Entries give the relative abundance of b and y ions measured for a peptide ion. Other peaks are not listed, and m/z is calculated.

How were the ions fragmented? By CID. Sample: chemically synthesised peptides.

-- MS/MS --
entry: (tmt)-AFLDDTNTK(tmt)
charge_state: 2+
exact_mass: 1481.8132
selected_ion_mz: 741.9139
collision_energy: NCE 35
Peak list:
(692.414 100) = y4,(791.414 96) = b5
(676.387 91) = b4,(807.441 79) = y5
(922.468 34) = y6,(1182.620 34) = y8
(1035.552 26) = y7,(448.276 25) = b2
(561.360 21) = b3,(301.207 18) = b1
(376.276 14) = y1,(477.323 11) = y2
(1006.504 11) = b7,(591.366 10) = y3
(1107.552 8) = b8,(892.461 6) = b6

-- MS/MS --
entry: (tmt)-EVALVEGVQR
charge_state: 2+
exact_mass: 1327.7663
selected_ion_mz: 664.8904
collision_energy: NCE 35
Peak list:
(642.402 100) = b4,(459.267 98) = y4
(870.513 84) = b6,(871.500 76) = y8
(359.213 70) = b1,(970.568 69) = y9
(741.471 53) = b5,(529.318 47) = b3
(1154.662 40) = b9,(458.281 38) = b2
(927.535 34) = b7,(1026.603 30) = b8
(800.462 28) = y7,(687.378 23) = y6
(588.310 22) = y5,(303.178 3) = y2
(436.253 3) = y8(2+),(344.193 2) = y6(2+)
(400.735 2) = y7(2+),(402.246 2) = y3

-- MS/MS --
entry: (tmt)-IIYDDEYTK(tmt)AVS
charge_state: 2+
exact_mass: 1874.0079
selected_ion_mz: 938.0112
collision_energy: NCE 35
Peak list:
(734.429 100) = b4,(800.437 97) = b9(2+)
(849.456 63) = b5,(1141.594 47) = y8
(456.338 42) = b2,(1026.567 40) = y7
(343.254 38) = b1,(897.524 20) = y6
(978.498 17) = b6,(619.402 14) = b3
(1419.684 14) = y10,(633.413 11) = y4
(1532.768 11) = y11,(1256.621 10) = y9
(1242.609 5) = b8